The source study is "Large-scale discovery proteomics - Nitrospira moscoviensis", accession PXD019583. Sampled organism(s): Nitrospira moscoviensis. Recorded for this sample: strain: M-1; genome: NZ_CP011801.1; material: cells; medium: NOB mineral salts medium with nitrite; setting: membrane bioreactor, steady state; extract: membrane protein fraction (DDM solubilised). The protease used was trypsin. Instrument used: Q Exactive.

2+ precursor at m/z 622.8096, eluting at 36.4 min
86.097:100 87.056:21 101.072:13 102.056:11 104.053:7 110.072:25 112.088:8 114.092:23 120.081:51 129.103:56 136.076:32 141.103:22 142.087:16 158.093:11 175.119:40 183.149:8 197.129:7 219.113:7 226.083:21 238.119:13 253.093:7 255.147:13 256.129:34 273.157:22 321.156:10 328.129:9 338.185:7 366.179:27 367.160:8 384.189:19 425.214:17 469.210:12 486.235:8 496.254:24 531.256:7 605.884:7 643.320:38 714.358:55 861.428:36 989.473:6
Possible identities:
#1 [+27.9949]-LNQFAFASYR | 85%
Calculated mass: 1243.5986 Da
Precursor mass error: +4.9 ppm
Backbone bonds with an ion: 9 of 9
Species: Nitrospira moscoviensis
Order not shown by the fragments: none
Identified fragments:
86.097 100 Imm-L/I
87.056 21 Imm-N
101.072 13 Imm-Q
102.056 11 ?
104.053 7 ?
110.072 25 ?
112.088 8 Imm-R-NH3
114.092 23 a1+
120.081 51 Imm-F
129.103 56 ?
136.076 32 Imm-Y
141.103 22 ?
142.087 16 b1+
158.093 11 y1-NH3+
175.119 40 y1+
183.149 8 ?
197.129 7 ?
219.113 7 int(FA)
226.083 21 ?
238.119 13 b2-H2O+
253.093 7 ?
255.147 13 ?
256.129 34 b2+
273.157 22 ?
321.156 10 y2-NH3+
328.129 9 ?
338.185 7 y2+
366.179 27 b3-H2O+
367.160 8 b3-NH3+
384.189 19 b3+
425.214 17 y3+
469.210 12 int(FASY)
486.235 8 y8-H2O++
496.254 24 y4+
531.256 7 b4+
605.884 7 ?
643.320 38 y5+
714.358 55 y6+
861.428 36 y7+
989.473 6 ?